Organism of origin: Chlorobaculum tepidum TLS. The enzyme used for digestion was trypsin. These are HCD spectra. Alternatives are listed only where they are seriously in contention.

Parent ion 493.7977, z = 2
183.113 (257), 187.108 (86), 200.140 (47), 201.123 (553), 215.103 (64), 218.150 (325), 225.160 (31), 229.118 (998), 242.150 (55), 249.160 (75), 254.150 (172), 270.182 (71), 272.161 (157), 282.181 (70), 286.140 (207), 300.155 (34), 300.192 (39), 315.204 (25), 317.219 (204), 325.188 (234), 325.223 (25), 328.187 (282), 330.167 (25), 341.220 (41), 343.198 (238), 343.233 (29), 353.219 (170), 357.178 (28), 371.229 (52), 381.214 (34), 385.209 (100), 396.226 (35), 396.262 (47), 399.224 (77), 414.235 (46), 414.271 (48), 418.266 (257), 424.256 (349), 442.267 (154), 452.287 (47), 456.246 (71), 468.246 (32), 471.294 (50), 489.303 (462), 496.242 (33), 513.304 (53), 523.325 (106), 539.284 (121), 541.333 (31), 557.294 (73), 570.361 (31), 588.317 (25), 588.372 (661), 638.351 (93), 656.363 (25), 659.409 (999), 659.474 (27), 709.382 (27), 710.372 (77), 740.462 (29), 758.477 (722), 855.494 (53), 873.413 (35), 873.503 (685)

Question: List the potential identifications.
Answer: IDVAVATVAK
Est. probability: 0.99

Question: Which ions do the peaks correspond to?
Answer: 187.11 [internal DV-CO]; 200.14 [y2-H2O]; 201.12 [a2]; 215.10 [internal DV]; 218.15 [y2]; 229.12 [b2]; 242.15 [internal AVA]; 254.15 [internal VAT-H2O]; 270.18 [internal VAV]; 272.16 [internal VAT]; 286.14 [internal DVA]; 300.19 [a3]; 317.22 [y3]; 328.19 [b3]; 341.22 [internal VAVA]; 343.20 [internal AVAT]; 371.23 [y8-NH3^2]; 381.21 [b4-H2O]; 385.21 [internal DVAV]; 399.22 [b4]; 418.27 [y4]; 471.29 [y5-H2O]; 489.30 [y5]; 570.36 [y6-H2O]; 588.37 [y6]; 659.41 [y7]; 740.46 [y8-H2O]; 758.48 [y8]; 855.49 [y9-H2O]; 873.50 [y9]

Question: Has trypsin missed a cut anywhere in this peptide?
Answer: No missed sites.

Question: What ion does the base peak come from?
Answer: The signal at m/z 659.409 corresponds to y7, namely the last 7 residues (AVATVAK), charge 1+.